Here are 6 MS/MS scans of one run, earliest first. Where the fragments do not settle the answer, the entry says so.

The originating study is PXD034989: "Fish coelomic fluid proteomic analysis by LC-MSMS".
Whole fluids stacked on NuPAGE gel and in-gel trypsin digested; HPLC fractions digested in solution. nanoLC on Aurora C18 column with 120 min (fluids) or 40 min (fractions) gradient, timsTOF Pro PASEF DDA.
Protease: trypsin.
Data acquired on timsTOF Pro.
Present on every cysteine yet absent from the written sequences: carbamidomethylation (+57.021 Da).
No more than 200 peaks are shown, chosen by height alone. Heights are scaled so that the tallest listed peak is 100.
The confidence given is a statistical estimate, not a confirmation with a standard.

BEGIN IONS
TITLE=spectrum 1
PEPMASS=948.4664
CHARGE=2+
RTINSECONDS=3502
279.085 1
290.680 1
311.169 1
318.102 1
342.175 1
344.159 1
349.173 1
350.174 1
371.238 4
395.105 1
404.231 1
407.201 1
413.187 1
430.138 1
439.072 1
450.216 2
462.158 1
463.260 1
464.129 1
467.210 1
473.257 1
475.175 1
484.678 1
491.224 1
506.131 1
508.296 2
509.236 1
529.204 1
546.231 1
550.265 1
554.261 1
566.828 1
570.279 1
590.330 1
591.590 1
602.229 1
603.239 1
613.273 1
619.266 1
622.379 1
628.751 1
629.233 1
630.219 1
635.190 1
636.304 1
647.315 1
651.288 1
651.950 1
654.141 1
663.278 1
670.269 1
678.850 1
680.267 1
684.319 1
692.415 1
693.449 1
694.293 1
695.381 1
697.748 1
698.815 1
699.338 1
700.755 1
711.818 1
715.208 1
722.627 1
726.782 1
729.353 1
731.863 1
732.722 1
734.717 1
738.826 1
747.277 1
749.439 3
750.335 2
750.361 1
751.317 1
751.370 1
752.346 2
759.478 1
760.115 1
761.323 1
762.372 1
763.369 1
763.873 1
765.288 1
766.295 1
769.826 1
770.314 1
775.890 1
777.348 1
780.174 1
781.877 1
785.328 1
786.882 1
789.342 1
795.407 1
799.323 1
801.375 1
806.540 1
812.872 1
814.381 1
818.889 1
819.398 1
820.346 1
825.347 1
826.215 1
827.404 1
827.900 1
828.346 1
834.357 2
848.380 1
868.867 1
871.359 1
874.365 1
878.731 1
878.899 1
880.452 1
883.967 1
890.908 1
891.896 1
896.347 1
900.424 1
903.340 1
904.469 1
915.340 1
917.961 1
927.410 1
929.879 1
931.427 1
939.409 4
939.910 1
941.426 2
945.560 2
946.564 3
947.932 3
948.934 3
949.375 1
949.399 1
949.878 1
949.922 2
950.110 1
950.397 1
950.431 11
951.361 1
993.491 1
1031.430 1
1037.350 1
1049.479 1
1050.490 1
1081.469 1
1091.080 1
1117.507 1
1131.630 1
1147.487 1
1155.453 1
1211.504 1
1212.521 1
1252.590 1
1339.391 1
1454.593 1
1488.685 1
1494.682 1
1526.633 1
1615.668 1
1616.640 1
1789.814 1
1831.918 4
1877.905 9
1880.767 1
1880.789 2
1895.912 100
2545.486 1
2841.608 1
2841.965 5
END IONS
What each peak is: 371.238 is y3, 508.296 is y4, 692.415 is y6, 747.277 is b6-H2O, 749.439 is y7, 763.369 is y13++, 763.873 is y13++ isotope, 765.288 is b6, 766.295 is b6 isotope, 818.889 is y14-NH3++, 827.404 is y14++, 827.900 is y14++ isotope, 945.560 is y9, 951.361 is b7, 1131.630 is y10, 1147.487 is b9, 1895.912 is prec
Rank 1: ELQCSM[Oxidation]WPVGALHPVR, probability 90%
Bond coverage: 8 of 15

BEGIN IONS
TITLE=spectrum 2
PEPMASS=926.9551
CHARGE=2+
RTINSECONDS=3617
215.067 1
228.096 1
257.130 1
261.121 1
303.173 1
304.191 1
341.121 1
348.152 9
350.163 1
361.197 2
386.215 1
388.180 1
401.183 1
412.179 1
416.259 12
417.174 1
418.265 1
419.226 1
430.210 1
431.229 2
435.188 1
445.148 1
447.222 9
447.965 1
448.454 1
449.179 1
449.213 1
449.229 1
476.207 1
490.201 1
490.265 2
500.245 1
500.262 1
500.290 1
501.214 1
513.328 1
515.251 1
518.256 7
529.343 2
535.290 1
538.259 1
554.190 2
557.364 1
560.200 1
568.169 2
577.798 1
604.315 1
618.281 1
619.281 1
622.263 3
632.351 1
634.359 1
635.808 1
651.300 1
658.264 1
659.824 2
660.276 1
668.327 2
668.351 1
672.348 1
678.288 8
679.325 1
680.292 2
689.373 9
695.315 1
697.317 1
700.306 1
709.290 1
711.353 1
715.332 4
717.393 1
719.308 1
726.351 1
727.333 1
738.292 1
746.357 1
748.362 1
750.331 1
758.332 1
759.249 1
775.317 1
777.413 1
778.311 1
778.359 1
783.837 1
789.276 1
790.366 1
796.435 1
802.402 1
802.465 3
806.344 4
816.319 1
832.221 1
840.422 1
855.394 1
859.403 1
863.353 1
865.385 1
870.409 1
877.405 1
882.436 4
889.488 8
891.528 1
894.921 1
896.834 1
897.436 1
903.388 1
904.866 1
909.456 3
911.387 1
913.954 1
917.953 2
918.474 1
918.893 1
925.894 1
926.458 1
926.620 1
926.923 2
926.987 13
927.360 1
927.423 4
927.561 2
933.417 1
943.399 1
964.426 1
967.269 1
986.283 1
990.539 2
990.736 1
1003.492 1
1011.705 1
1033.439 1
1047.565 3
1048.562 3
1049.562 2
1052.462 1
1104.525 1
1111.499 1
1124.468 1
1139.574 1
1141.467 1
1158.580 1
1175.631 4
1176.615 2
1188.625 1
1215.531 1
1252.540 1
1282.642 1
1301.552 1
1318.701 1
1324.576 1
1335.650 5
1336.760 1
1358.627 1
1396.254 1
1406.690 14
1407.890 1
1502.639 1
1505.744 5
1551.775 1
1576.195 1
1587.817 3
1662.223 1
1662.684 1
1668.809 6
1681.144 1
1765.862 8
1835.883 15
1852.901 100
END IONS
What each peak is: 261.121 is int PY, 303.173 is y2, 348.152 is b3, 416.259 is y3, 419.226 is a4, 431.229 is int PYVA, 447.222 is b4, 490.265 is a5, 500.245 is b5-H2O, 500.290 is int LCIL, 518.256 is b5, 529.343 is y4, 659.824 is y11-NH3++, 660.276 is b6-H2O, 668.327 is y11++, 672.348 is y5-NH3, 678.288 is b6, 689.373 is y5, 802.465 is y6, 806.344 is b7, 863.353 is b8, 889.488 is y7, 917.953 is prec-H2O++, 964.426 is b9, 990.539 is y8, 1033.439 is b10-H2O, 1047.565 is y9, 1048.562 is y9 isotope, 1049.562 is y9 2nd isotope, 1158.580 is y10-NH3, 1175.631 is y10, 1324.576 is b12, 1335.650 is y11, 1406.690 is y12, 1505.744 is y13, 1668.809 is y14, 1765.862 is y15, 1852.901 is prec
Rank 1: SPYVACQGTSLCILQR, probability 99%
Bond coverage: 14 of 15

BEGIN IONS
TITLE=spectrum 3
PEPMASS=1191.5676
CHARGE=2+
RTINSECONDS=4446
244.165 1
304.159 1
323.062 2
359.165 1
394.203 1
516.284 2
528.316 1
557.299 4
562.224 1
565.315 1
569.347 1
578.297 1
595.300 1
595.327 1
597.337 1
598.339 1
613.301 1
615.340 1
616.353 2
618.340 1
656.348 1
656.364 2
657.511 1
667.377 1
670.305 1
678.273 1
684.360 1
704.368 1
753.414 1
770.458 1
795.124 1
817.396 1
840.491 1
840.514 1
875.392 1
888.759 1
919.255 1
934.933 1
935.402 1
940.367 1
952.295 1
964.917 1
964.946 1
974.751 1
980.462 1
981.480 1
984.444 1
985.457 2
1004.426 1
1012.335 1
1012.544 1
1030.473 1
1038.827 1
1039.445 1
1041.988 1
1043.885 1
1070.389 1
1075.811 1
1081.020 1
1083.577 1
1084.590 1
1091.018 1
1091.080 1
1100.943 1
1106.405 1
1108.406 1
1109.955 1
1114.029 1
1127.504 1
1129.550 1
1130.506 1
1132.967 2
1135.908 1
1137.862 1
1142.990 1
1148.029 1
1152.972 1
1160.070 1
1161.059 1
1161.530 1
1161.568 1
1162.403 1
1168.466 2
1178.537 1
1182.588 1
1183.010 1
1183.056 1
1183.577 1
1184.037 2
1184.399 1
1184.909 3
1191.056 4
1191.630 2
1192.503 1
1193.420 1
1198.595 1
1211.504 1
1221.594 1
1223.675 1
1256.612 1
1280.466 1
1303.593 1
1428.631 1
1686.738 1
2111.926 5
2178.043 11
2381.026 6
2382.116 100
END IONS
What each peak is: 244.165 is y2, 516.284 is b5, 557.299 is y5, 597.337 is b6-H2O, 598.339 is b6-H2O isotope, 615.340 is b6, 656.364 is y6, 684.360 is b7-H2O, 817.396 is b8, 840.491 is y8, 875.392 is y17-H2O++, 980.462 is b9, 984.444 is y19++, 1012.544 is y10, 1081.020 is y21-NH3++, 1083.577 is y11, 1127.504 is b10, 1183.056 is prec-NH3++, 1198.595 is y12, 2178.043 is y21, 2382.116 is prec
Rank 1: GFPLTVSDYM[Oxidation]GDAGDALVQGQPK, probability 90%
Bond coverage: 14 of 22

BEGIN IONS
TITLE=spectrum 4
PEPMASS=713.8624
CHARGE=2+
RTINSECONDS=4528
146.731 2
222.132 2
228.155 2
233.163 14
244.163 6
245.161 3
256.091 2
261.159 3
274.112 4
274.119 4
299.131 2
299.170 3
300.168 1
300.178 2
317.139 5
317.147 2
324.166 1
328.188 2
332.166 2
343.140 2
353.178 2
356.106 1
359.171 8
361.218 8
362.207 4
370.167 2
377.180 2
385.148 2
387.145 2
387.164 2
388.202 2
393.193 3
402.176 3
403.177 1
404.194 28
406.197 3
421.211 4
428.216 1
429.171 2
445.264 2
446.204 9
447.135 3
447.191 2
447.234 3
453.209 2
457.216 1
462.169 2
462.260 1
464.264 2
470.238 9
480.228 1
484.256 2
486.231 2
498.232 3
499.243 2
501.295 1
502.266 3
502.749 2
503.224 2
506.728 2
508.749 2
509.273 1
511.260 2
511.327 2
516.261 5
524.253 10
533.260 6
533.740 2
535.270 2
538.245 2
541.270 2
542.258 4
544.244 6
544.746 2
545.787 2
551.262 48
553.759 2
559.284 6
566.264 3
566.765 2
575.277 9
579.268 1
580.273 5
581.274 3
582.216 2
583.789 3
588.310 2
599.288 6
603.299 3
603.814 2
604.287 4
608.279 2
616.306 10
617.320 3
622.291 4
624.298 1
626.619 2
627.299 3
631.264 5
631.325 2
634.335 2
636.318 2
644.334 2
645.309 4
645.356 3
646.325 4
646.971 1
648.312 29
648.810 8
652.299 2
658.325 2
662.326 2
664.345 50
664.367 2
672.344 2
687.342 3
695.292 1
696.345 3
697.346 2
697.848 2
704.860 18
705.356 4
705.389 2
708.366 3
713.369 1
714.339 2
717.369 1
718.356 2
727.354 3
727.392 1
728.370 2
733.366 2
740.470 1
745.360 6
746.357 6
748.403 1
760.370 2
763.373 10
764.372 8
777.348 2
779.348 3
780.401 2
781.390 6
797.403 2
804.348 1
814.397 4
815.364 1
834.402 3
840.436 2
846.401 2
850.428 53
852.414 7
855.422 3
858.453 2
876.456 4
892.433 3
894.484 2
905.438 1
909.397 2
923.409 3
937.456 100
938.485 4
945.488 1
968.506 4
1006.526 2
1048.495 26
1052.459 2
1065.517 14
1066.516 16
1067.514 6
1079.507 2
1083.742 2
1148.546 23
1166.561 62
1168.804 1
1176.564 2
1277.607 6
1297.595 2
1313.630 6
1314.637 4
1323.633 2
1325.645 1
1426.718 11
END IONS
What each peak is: 233.163 is a2, 244.163 is y2, 261.159 is b2, 274.119 is int SW, 300.168 is int WL, 324.166 is y5-NH3++, 359.171 is int FTQ-H2O, 362.207 is b3, 377.180 is int FTQ, 387.164 is y3-NH3, 402.176 is int QSW, 403.177 is int QSW isotope, 404.194 is y3, 447.234 is int WLF, 503.224 is int TQSW, 524.253 is y8-H2O++, 533.260 is y8++, 551.262 is y4, 559.284 is b5-H2O, 575.277 is y9-NH3++, 583.789 is y9++, 648.312 is y10-H2O++, 648.810 is y10-H2O++ isotope, 664.345 is y5, 704.860 is prec-H2O++, 705.356 is prec-H2O++ isotope, 745.360 is b6-H2O, 763.373 is b6, 764.372 is b6 isotope, 850.428 is y6, 858.453 is b7-H2O, 876.456 is b7, 937.456 is y7, 1048.495 is y8-NH3, 1065.517 is y8, 1066.516 is y8 isotope, 1067.514 is y8 2nd isotope, 1148.546 is y9-H2O, 1166.561 is y9, 1313.630 is y10, 1314.637 is y10 isotope, 1426.718 is prec
Rank 1: IFTQSWLFCPK, probability 50% / IFTQSWIFCPK, probability 50%
The I/L forms fit the peaks equally well.

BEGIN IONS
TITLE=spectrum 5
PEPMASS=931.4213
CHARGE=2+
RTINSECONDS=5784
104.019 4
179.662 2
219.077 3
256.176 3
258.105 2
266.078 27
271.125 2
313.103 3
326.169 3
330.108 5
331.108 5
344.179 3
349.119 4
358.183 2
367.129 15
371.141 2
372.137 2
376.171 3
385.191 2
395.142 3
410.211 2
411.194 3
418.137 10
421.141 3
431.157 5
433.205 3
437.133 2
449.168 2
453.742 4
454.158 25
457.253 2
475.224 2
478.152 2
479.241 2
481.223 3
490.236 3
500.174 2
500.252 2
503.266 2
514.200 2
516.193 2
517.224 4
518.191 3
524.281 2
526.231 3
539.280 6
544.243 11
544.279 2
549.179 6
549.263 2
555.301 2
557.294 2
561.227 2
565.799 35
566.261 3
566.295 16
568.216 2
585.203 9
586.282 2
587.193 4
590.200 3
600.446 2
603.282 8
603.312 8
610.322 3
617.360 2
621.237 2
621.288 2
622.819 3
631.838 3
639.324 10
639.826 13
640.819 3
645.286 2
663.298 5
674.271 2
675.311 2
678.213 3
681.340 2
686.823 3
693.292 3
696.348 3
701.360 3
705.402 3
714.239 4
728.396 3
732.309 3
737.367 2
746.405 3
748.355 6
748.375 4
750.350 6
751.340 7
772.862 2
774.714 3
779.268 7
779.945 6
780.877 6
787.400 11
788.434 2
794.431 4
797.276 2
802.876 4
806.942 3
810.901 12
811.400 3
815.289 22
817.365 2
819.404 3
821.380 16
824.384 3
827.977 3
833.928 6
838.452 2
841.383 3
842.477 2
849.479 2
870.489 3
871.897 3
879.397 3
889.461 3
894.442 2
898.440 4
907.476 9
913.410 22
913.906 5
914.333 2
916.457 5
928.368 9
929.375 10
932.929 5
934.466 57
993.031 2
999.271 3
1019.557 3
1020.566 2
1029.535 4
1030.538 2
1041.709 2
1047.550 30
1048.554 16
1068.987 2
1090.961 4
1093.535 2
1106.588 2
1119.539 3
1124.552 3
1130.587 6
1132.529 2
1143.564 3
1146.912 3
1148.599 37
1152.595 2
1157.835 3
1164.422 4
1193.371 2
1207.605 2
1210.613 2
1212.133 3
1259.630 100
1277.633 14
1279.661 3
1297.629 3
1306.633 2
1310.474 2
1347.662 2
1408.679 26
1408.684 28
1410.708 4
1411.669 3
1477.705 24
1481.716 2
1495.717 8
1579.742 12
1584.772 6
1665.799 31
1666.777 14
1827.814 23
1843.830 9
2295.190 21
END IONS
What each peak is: 266.078 is y2, 326.169 is int LTE-H2O, 344.179 is int LTE, 349.119 is y3-H2O, 367.129 is y3, 385.191 is b4-H2O, 449.168 is int TEMS, 454.158 is y4, 475.224 is int LTEM, 490.236 is b5, 585.203 is y5, 603.282 is int PGTSLM[Oxidation], 603.312 is b6, 714.239 is y6, 750.350 is b7, 797.276 is y7-H2O, 815.289 is y7, 821.380 is b8, 916.457 is b9-H2O, 928.368 is y8, 929.375 is y8 isotope, 934.466 is b9, 1019.557 is a10, 1020.566 is a10 isotope, 1029.535 is b10-H2O, 1030.538 is b10-H2O isotope, 1047.550 is b10, 1048.554 is b10 isotope, 1130.587 is b11-H2O, 1148.599 is b11, 1259.630 is b12-H2O, 1277.633 is b12, 1408.684 is b13, 1477.705 is b14-H2O, 1495.717 is b14, 1665.799 is b16-H2O
Rank 1: FPGTSLM[Oxidation]AILTEMSTSC, probability 90% / PFGTSLM[Oxidation]AILTEMSTSC, probability 5%
The order of two neighbouring residues is in doubt.
Bond coverage: 11 of 16

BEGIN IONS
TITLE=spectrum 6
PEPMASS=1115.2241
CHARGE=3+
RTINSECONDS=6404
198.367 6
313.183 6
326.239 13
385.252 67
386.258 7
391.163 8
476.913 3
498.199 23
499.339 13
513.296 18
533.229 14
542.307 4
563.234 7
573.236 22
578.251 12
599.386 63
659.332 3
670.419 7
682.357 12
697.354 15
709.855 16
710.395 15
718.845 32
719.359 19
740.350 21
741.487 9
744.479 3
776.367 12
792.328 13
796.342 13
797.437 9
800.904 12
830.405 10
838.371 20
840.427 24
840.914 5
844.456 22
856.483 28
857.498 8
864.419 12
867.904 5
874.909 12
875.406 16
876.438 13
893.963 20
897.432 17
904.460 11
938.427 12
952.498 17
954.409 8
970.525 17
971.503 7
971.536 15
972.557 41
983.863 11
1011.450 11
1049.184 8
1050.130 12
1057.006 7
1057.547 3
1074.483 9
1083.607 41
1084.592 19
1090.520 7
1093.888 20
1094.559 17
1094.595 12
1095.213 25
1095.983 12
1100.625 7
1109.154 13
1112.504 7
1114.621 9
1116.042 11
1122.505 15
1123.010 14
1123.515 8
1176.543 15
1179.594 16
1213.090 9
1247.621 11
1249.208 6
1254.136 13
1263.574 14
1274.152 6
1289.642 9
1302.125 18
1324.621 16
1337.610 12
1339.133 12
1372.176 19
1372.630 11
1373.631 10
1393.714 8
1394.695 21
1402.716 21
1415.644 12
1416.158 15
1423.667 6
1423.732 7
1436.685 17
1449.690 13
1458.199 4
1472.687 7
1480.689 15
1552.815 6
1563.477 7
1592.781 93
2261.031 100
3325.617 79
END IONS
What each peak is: 385.252 is y3, 386.258 is y3 isotope, 542.307 is y10++, 599.386 is y5, 670.419 is y6, 697.354 is y12++, 840.427 is y16++, 856.483 is y8, 904.460 is y18++, 952.498 is y9-H2O, 970.525 is y9, 971.536 is y9 isotope, 1057.547 is b20++, 1083.607 is y10, 1302.125 is b24++, 1393.714 is y12, 1423.667 is b27++, 1423.732 is b12
Rank 1: ALKFDIYQSPLM[Oxidation]IGAAGSAYM[Oxidation]INDAATILPR, probability 90%
Bond coverage: 13 of 30